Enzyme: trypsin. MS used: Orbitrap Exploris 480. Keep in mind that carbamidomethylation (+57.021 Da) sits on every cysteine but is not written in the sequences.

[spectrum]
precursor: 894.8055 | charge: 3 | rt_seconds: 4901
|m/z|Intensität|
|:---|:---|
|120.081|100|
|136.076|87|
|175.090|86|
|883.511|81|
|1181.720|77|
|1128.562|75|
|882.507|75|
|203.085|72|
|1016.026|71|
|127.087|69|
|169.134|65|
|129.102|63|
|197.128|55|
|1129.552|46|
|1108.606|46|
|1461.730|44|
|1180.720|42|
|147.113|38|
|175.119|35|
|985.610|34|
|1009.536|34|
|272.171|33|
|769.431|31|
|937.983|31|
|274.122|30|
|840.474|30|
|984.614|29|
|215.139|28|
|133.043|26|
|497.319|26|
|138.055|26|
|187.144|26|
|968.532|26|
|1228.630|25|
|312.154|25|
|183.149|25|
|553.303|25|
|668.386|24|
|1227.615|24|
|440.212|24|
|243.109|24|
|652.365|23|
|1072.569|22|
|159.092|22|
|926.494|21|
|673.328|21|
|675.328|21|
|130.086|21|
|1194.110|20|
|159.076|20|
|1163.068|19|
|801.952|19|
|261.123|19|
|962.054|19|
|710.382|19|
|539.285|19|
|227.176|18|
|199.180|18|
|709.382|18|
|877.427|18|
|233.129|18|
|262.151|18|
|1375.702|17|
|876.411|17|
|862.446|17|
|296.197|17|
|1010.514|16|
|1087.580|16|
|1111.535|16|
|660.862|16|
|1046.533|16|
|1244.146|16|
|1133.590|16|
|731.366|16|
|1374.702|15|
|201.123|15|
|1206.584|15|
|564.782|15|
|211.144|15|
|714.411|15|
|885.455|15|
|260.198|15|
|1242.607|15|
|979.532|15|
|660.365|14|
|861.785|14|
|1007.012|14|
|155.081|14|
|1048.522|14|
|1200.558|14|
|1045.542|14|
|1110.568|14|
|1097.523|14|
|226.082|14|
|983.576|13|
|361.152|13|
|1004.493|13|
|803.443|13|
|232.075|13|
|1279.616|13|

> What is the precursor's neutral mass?
That works out to 2681.395 Da: (m/z − 1.00728) × 3.

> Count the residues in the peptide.
Length: 26 residues.

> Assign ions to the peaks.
{"immonium F": 120.081, "immonium C(cam)": 133.043, "a2": 169.134, "y1": 175.119, "b2": 197.128, "y2": 272.171, "b3": 296.197, "int. PVD": 312.154, "int. PVDQ": 440.212, "y4": 497.319, "b5": 539.285, "y10++": 564.782, "b6": 652.365, "y6": 668.386, "b7": 709.382, "y13++": 731.366, "y7": 769.431, "y8": 840.474, "y25+++": 861.785, "y17-H2O++": 885.455, "y18++": 937.983, "y9": 968.532, "y20-H2O++": 1007.012, "b11": 1009.536, "y20++": 1016.026, "y21++": 1072.569, "b12": 1108.606, "y10-NH3": 1111.535, "y10": 1128.562, "y23++": 1194.110, "y11": 1227.615, "y12": 1374.702, "y12 13C": 1375.702, "y13": 1461.730}

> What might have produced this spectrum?
VPVDQIGVSGGVISFVCQATGNPKPR
Confidence: near certain